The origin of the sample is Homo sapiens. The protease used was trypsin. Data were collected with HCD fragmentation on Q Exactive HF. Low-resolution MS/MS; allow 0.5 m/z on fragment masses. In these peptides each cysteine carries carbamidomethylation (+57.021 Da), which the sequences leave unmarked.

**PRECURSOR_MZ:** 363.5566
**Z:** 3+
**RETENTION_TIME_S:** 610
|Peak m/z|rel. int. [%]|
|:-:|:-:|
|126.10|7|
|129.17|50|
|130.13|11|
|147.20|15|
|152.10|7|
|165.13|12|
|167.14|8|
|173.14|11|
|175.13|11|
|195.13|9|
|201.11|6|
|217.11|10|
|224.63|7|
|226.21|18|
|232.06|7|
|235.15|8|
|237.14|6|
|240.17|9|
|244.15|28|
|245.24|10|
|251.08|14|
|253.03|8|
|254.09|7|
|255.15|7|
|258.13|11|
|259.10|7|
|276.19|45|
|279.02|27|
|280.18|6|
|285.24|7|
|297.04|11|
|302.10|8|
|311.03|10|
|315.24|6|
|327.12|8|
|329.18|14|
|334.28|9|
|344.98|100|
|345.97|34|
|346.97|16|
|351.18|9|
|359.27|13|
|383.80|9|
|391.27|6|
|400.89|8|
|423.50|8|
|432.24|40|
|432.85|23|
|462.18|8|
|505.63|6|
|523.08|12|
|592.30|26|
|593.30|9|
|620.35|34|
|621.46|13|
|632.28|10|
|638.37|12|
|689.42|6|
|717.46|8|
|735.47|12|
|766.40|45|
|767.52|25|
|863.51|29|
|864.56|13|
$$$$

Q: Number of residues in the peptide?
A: Number of residues: 10.

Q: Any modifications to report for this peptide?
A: No, there is none to report.

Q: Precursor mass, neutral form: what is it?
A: Multiplying (m/z − 1.00728) by 3 gives a neutral mass of 1087.648 Da.

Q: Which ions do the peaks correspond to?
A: 147.20: y1 +K; 244.15: y2 +P; 315.24: y3 +A; 766.40: y7; 383.80: y7++; 863.51: y8 +P; 432.24: y8++; 226.21: b2 +KP; 129.17: y1-H2O; 423.50: b8++ or y8-H2O++; 767.52: y7 iso1; 864.56: y8 iso1

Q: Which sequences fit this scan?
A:
- KPPPRPTAPK (confidence 95%)

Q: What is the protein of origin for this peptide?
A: Tyrosine-protein phosphatase non-receptor type 23 (PTPN23, Q9H3S7), residues 715 to 724.

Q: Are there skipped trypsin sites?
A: No missed sites.

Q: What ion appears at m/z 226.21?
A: Ion b2 is the peak at m/z 226.21: the first 2 residues (KP), charge 1+.

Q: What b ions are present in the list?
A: b2.